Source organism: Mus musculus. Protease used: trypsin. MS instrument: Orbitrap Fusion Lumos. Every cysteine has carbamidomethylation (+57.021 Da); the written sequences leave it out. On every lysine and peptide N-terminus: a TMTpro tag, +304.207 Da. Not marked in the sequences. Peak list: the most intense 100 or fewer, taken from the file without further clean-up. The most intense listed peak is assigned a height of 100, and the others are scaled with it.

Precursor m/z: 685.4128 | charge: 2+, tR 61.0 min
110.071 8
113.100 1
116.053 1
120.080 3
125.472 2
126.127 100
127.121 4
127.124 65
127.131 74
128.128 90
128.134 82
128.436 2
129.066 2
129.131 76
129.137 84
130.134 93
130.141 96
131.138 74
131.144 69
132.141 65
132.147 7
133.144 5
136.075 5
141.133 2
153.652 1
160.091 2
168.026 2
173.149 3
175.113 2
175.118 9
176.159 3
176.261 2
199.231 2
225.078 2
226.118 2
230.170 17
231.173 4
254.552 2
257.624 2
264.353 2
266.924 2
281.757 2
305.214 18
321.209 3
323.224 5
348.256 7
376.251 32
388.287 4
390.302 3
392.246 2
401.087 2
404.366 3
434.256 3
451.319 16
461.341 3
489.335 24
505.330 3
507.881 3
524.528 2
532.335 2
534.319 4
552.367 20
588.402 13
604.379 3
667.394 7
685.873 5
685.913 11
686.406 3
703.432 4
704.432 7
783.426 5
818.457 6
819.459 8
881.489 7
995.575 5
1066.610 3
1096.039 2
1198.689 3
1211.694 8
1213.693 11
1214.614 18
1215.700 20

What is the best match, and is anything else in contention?
ALVDDTK
Conf.: high

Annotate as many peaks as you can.
126.13 (tag reporter); 130.14 (tag reporter); 130.13 (tag reporter); 128.13 (tag reporter); 129.14 (tag reporter); 128.13 (tag reporter); 129.13 (tag reporter); 127.13 (tag reporter); 131.14 (tag reporter); 131.14 (tag reporter); 132.14 (tag reporter); 127.12 (tag reporter); 376.25 (b1+); 489.34 (b2+); 552.37 (y2+); 305.21 (intact tag); 451.32 (y1+); 588.40 (b3+); 881.49 (y5+); 667.39 (y3+); 348.26 (a1+); 132.15 (tag reporter); 818.46 (b5+); 133.14 (tag reporter); 703.43 (b4+); 127.12 (tag reporter); 461.34 (a2+)

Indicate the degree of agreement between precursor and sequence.
Error in ppm: +0.1 (calculated m/z 685.4128).

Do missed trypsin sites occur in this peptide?
No missed cleavages.

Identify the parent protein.
Oncostatin-M-specific receptor subunit beta (Osmr, O70458), residues 115 to 121.

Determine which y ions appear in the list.
y1, y2, y3 and y5.